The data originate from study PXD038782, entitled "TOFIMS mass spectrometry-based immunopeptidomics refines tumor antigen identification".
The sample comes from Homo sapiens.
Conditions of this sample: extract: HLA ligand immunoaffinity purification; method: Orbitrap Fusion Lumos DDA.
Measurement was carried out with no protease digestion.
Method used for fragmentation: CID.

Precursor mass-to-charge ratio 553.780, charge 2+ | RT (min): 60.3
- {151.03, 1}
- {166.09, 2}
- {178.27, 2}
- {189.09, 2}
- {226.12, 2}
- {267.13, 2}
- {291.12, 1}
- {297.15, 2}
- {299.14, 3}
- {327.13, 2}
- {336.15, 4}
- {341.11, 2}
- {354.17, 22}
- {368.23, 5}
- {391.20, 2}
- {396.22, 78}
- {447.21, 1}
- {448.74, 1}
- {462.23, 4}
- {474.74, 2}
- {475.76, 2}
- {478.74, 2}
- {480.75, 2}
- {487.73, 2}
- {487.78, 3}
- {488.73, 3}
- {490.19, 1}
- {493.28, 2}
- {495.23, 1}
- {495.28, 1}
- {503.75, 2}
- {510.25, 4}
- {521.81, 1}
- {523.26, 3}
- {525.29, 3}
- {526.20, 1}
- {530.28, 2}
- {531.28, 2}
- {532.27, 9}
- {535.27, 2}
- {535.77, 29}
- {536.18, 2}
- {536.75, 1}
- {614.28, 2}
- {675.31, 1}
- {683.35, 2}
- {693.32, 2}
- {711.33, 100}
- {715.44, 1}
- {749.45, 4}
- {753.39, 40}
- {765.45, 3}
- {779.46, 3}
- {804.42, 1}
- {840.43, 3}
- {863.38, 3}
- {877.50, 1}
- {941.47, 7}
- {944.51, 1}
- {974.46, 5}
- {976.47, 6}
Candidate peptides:
1. APQVPPYSTF (prob. 0.99)
Modifications: none | Chemical formula: C53H75N11O15 | Calculated monoisotopic mass: 1105.5444 Da | Matched intensity: 67% | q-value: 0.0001 | From protein: Heat shock protein beta-8 (HSPB8, Q9UJY1) | Organism: Homo sapiens | Neutral mass: 1105.545 Da
Marked peaks: 166.09 is y1 | 189.09 is internal ST | 226.12 is internal PQ | 267.13 is y2 | 297.15 is b3 | 336.15 is y3-18 | 354.17 is y3 | 368.23 is a4 | 396.22 is b4 | 493.28 is b5 | 614.28 is y5 | 693.32 is y6-18 | 711.33 is y6 | 753.39 is b7 | 840.43 is b8 | 941.47 is b9